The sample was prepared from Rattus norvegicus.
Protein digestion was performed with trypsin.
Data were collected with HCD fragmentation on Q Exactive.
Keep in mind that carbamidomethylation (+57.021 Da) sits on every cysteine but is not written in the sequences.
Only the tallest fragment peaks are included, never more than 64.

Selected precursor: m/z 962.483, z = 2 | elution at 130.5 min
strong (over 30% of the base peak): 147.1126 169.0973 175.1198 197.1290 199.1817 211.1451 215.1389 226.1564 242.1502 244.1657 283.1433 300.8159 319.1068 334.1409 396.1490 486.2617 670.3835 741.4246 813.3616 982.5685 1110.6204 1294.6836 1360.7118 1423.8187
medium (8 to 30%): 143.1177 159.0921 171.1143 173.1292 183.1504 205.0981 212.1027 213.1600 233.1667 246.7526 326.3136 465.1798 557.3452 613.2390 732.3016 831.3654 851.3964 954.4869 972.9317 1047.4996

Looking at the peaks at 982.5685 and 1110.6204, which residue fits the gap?
Gap of 128.0519 observed, consistent with residue mass 128.0586 for glutamine (Q).

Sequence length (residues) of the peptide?
Residues: 18.

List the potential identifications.
FGEMVSYQQLAALAGNPK (very high, 99%)

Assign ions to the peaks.
- y1+, 147.1126
- b2+, 205.0981
- y2-H2O+, 226.1564
- LAG internal, 242.1502
- y2+, 244.1657
- b3+, 334.1409
- b4+, 465.1798
- y5+, 486.2617
- y7+, 670.3835
- y8+, 741.4246
- y10+, 982.5685
- y11+, 1110.6204
- y13+, 1360.7118

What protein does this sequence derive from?
Methylated-DNA--protein-cysteine methyltransferase (Mgmt, P24528), residues 112 to 129.

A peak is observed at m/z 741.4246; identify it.
The peak at m/z 741.4246 belongs to y8+, i.e. the last 8 residues (AALAGNPK), charge 1+.

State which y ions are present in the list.
y1, y2, y5, y7, y8, y10, y11 and y13.